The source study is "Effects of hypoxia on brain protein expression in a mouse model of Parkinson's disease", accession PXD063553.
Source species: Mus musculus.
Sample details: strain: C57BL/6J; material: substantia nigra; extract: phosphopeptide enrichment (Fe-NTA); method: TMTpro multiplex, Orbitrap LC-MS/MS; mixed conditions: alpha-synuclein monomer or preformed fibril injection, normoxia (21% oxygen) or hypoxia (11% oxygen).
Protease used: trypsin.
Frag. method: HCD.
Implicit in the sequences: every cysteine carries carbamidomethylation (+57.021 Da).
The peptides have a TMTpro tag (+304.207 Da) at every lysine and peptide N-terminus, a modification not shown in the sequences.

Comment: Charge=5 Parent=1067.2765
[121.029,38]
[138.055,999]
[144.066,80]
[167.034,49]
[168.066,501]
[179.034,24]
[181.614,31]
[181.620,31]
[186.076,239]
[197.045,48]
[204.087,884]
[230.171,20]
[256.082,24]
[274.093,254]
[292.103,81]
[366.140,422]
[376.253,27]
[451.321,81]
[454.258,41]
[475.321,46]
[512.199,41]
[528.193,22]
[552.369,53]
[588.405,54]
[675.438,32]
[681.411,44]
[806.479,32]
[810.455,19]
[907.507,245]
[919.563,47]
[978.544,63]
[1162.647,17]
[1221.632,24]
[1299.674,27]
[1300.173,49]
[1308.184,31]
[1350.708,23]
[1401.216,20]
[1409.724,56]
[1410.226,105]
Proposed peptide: AVISMLN[+2715.9626]ETMNEAPEETK selected as M+1 (fairly confident, 90%)
Modifications: an N-glycan of composition HexNAc5Hex6Fuc1NeuAc2 on N7; Chemical formula: C203[13C]14H358N30[15N]4O113S2; Cleavages seen: 14 of 17; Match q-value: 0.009; Source protein: Excitatory amino acid transporter 2 (Slc1a2, P43006); Location: 209-226; Precursor neutral mass: 5331.346 Da (M+1 peak); Stretches of unproven order: N7-E8, T9-M10, N11-E12
Explained peaks:
HexNAc fragment: 138.06
HexNAc fragment: 144.07
HexNAc-2H2O: 168.07
HexNAc-H2O: 186.08
HexNAc: 204.09
NeuAc-H2O: 274.09
NeuAc: 292.10
HexHexNAc: 366.14
b1: 376.25
y1: 451.32
y5²⁺: 454.26
b2: 475.32
HexHexNAcFuc: 512.20
Hex2HexNAc: 528.19
y2: 552.37
b3: 588.41
b4: 675.44
y3: 681.41
b5: 806.48
y4: 810.46
y5: 907.51
b6: 919.56
y6: 978.54
b8: 1162.65
y8: 1221.63
Y0²⁺: 1308.18
Y1²⁺: 1409.72
Y1²⁺ iso1: 1410.23